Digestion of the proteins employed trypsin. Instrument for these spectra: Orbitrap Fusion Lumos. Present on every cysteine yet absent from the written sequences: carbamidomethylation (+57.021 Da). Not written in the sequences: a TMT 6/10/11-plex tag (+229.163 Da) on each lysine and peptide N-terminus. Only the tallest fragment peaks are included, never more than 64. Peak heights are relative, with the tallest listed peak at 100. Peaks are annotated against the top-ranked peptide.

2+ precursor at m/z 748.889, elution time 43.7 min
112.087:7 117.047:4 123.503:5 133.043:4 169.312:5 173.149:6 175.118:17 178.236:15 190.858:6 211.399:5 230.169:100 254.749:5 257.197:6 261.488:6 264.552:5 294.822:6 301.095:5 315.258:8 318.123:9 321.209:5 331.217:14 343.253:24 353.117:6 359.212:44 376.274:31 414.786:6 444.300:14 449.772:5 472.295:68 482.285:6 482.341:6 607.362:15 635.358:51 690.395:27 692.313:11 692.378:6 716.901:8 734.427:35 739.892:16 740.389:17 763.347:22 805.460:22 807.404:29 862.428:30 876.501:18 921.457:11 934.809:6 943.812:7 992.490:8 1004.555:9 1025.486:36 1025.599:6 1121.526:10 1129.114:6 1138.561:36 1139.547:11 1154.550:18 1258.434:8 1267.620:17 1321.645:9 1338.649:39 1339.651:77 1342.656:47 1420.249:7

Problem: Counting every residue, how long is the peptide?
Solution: Number of residues: 11.

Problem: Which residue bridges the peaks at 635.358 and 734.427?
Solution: The interval measures 99.069 and matches valine (V), residue mass 99.068.

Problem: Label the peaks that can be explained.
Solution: 112.087 -> Imm-R-NH3 | 133.043 -> Imm-C(cam) | 175.118 -> y1 | 230.169 -> tag ion | 318.123 -> y2-NH3 | 331.217 -> a1 | 359.212 -> b1 | 444.300 -> a2 | 472.295 -> b2 | 607.362 -> a3 | 635.358 -> b3 | 692.313 -> y6 | 734.427 -> b4 | 763.347 -> y7 | 805.460 -> b5 | 876.501 -> b6 | 1004.555 -> b7 | 1025.486 -> y9 | 1138.561 -> y10

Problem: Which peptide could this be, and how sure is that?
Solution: ELYVAAQGTCR
P(correct): 99%

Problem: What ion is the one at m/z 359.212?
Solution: Peak at m/z 359.212, assigned b1: the first residue (E), charge 1+.

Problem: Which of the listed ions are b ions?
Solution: b1, b2, b3, b4, b5, b6 and b7.

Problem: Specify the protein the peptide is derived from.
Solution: Agrin (AGRN, A0ABI7YBZ4), residues 636 to 646.

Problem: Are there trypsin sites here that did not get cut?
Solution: None were missed.